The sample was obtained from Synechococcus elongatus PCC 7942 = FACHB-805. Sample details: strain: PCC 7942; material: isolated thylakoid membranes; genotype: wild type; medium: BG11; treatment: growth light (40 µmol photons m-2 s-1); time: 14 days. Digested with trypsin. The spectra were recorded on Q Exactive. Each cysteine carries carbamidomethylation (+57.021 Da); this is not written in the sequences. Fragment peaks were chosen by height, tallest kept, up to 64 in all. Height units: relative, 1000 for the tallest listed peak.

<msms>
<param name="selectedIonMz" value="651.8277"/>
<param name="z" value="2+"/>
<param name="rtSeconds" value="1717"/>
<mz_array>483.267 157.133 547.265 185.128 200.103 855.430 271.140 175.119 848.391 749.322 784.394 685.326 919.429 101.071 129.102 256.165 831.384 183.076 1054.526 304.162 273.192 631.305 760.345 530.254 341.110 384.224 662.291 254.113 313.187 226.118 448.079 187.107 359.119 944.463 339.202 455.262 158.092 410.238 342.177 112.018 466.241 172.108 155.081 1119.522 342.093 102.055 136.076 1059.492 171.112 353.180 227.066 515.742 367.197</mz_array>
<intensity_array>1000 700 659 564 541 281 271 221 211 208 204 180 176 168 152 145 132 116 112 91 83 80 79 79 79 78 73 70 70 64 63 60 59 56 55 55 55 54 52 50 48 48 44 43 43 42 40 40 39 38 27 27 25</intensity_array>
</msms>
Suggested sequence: AIAQAVSDPQM(+15.99)R (99%)
Modifications: oxidation on M11 | Elemental formula: C53H91N17O19S | Precursor mass error: +0.8 ppm | Matched intensity: 78% | Cleavages seen: 8 of 11 | Observed mass: 1301.641 Da | Order not fixed by the main ion series: A1-I2, P9-M11
Peak identities:
imm. Q 101.071
a2 157.133
y1-NH3 158.092
AV internal 171.112
AQ-CO internal 172.108
y1 175.119
b2 185.128
VS internal 187.107
AQ internal 200.103
PQ internal 226.118
b3 256.165
AQA internal 271.140
IAQ internal 313.187
b4-NH3 367.197
b4 384.224
b5 455.262
y4-CH4SO 483.267
y4 547.265
y5 662.291
y6-CH4SO 685.326
y6 749.322
y7-CH4SO 784.394
y7 848.391
y8-CH4SO 855.430
y8 919.429
y10-CH4SO 1054.526